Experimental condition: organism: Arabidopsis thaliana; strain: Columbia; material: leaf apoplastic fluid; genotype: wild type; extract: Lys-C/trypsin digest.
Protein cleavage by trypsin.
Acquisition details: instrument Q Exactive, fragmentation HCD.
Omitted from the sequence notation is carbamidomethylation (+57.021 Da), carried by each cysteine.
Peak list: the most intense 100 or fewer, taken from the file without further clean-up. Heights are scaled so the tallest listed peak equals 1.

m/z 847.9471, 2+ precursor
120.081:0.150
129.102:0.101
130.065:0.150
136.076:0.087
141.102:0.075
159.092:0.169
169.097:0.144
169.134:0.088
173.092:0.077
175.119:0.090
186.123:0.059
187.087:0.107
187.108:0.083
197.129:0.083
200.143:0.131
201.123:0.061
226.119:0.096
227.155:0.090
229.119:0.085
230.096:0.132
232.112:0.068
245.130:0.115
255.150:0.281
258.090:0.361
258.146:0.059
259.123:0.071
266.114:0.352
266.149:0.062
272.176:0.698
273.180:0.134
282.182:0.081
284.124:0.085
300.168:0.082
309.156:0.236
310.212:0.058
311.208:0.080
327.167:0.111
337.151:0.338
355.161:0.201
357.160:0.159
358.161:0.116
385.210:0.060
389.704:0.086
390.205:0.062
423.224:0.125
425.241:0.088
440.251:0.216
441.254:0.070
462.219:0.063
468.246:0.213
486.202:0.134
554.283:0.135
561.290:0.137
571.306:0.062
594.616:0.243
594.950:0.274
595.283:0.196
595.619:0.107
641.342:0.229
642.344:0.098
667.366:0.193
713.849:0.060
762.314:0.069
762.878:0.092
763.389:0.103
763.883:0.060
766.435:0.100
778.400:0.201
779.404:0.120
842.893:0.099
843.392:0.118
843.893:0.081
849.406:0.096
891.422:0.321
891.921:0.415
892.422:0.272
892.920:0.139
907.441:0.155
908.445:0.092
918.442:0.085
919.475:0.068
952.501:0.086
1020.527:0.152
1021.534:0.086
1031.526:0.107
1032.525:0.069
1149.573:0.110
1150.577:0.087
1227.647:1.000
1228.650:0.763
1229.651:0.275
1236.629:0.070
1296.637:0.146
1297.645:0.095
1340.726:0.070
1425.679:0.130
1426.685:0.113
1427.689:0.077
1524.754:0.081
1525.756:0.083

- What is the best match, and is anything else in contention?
  EGPALPVLDEIVADEK (99%)

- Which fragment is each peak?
  462.219 y4+
561.290 y5+
918.442 y8+
1031.526 y9+
1227.647 y11+
1340.726 y12+
284.124 b3+
355.161 b4+
468.246 b5+
129.102 y1-H2O+
258.146 y2-H2O+
266.114 b3-H2O+
337.151 b4-H2O+
327.167 a4+
440.251 a5+
226.119 internal GPA
282.182 internal PAL
310.212 internal LPV
358.161 internal LDE
425.241 internal PVLD
554.283 internal PVLDE
667.366 internal PVLDEI
441.254 a5+ iso1
1032.525 y9+ iso1
1228.650 y11+ iso1
1229.651 y11+ iso2

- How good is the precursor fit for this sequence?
  Error +1.3 ppm vs. calculated m/z 847.9460.

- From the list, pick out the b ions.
  b3, b4 and b5.

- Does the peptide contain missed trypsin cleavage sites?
  The peptide contains none.

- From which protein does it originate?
  Caffeoyl-CoA O-methyltransferase 1 (CCOAOMT1, O49499, Arabidopsis thaliana), residues 149 to 164.